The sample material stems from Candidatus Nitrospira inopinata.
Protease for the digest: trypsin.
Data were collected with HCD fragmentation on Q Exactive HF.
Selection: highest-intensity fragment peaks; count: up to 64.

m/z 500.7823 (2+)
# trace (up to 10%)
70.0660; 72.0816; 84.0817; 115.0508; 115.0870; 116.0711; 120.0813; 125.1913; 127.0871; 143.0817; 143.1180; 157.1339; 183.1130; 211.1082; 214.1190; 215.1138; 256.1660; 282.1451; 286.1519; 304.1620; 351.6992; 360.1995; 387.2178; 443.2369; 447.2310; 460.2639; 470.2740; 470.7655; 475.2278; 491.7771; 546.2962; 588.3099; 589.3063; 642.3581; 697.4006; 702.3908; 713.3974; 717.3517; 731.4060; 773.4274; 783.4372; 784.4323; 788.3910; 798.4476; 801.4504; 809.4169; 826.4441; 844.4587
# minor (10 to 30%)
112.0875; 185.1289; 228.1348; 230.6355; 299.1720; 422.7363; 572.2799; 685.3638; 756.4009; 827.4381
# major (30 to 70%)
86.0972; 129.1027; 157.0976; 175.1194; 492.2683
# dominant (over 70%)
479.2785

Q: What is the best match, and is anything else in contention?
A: [Carbamyl]-LAALERER, probable

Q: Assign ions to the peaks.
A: y1 (175.12) | y2 (304.16) | y3 (460.26) | y4 (589.31) | y5 (702.39) | y5^2+ (351.70) | y6 (773.43) | y6^2+ (387.22) | y7 (844.46) | y7^2+ (422.74) | b1 (157.10) | b2 (228.13) | b3 (299.17) | b6 (697.40) | b7 (826.44) | y2-H2O (286.15) | y3-NH3 (443.24) | y4-NH3 (572.28) | y5-NH3 (685.36) | y6-NH3 (756.40) | y7-NH3 (827.44) | b7-NH3 (809.42) | a1 (129.10) | a7 (798.45) | precursor-H2O^2+ (491.78) | precursor-NH3^2+ (492.27) | internal AA-CO (115.09) | internal AA (143.08) | internal AL-CO (157.13) | internal AL (185.13) | internal AAL (256.17) | internal ALER (470.27) | imm. L/I (86.10) | imm. R-NH3 (112.09)

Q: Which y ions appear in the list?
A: y1, y2, y3, y4, y5, y6 and y7.

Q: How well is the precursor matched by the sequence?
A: Since the calculated m/z is 500.7803, the error works out to +3.9 ppm.